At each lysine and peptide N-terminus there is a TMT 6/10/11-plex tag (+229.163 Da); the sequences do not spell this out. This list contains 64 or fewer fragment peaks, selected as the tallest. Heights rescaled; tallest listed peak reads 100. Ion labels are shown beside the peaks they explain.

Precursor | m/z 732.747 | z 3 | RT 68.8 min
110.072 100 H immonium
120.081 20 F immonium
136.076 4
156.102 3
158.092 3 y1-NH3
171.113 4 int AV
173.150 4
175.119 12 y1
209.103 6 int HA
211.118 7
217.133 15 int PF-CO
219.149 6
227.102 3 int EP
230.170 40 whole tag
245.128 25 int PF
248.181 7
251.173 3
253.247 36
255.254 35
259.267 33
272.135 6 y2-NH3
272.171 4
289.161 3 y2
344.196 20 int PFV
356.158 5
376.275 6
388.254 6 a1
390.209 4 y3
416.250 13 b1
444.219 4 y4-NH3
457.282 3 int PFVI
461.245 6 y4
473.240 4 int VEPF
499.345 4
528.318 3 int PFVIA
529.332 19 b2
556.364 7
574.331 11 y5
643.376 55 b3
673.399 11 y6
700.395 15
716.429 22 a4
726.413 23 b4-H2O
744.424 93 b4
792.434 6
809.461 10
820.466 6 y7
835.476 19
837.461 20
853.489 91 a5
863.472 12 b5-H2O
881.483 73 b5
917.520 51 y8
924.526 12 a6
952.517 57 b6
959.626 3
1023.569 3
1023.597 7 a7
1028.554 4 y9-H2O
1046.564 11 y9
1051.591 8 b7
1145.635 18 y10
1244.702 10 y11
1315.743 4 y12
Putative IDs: {"WLNTHAVVEPFVIATNR": "99%"}
PTMs: only the fixed ones | Formula: C99[13C]4H159N26[15N]O26 | Theoretical neutral mass: 2195.2054 Da | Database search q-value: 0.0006 | Observed mass: 2195.219 Da | Peptide ends: one end was not made by the enzyme

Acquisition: The sample material stems from Lathyrus oleraceus subsp. oleraceus. Sample details: material: seed protein isolate. Protein digestion was performed with trypsin. The mass spectrometer was Q Exactive.